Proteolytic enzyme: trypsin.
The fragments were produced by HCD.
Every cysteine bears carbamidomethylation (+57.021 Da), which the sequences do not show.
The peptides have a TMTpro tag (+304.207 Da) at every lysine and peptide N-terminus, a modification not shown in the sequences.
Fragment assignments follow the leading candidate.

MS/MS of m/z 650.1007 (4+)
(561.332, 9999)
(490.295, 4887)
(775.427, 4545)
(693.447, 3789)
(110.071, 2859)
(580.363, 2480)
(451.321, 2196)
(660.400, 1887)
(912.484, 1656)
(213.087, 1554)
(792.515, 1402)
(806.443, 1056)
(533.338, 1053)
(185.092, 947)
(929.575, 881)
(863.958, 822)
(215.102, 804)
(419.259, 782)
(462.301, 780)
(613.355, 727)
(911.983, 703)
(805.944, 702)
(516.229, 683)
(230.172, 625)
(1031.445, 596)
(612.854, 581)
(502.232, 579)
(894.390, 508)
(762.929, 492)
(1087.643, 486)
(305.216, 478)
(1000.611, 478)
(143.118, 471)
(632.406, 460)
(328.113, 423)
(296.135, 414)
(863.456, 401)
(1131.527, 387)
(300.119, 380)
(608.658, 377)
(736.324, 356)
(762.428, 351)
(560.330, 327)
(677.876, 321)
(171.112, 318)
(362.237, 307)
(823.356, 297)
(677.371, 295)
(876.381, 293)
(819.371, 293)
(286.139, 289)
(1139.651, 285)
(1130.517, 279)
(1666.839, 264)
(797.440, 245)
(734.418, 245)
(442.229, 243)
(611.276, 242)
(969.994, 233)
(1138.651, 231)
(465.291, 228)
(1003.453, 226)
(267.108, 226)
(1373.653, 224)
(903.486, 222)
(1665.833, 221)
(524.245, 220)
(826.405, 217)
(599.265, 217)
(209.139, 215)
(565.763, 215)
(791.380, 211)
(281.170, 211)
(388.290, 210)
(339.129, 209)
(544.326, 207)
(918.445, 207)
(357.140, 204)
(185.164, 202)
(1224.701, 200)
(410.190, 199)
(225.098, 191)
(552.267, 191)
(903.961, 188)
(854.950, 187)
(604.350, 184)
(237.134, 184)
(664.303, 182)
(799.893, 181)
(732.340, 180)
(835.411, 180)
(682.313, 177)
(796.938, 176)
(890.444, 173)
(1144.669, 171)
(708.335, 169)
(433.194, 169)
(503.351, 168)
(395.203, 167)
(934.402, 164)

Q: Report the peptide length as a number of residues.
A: Its length is 20 residues.

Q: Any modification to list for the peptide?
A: No, none to report.

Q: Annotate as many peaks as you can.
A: 451.321 -> y1; 580.363 -> y2; 693.447 -> y3; 792.515 -> y4; 929.575 -> y5; 465.291 -> y5 2+; 1000.611 -> y6; 1087.643 -> y7; 544.326 -> y7 2+; 1224.701 -> y8; 612.854 -> y8 2+; 677.371 -> y9 2+; 762.428 -> y11 2+; 805.944 -> y12 2+; 863.456 -> y13 2+; 911.983 -> y14 2+; 362.237 -> b1; 419.259 -> b2; 490.295 -> b3; 561.332 -> b4; 660.400 -> b5; 775.427 -> b6; 796.938 -> y12-H2O 2+; 854.950 -> y13-NH3 2+; 462.301 -> a3; 533.338 -> a4; 632.406 -> a5; 143.118 -> internal-AV-CO; 171.112 -> internal-AV; 185.092 -> internal-DP-CO; 209.139 -> internal-HV-CO; 213.087 -> internal-DP; 215.102 -> internal-VD; 225.098 -> internal-HS; 237.134 -> internal-HV; 267.108 -> internal-EH; 286.139 -> internal-AVD; 296.135 -> internal-HSA; 300.119 -> internal-PDS; 328.113 -> internal-DPD; 357.140 -> internal-PDSG; 395.203 -> internal-SAHV; 433.194 -> internal-HSAH; 599.265 -> internal-PDSGLE; 110.071 -> immonium H; 305.216 -> tag ion; 613.355 -> y8 2+ iso1; 677.876 -> y9 2+ iso1; 762.929 -> y11 2+ iso1; 797.440 -> y12-H2O 2+ iso1; 806.443 -> y12 2+ iso1; 863.958 -> y13 2+ iso1

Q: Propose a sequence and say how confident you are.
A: GGAAVDPDSGLEHSAHVLEK
Match confidence: very strong, 99%
Next best: none

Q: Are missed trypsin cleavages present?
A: No missed sites.

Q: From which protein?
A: Poly [ADP-ribose] polymerase 1 (PARP1, P09874), residues 529 to 548.

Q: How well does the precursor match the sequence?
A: m/z (calc) = 650.1008; error = -0.2 ppm.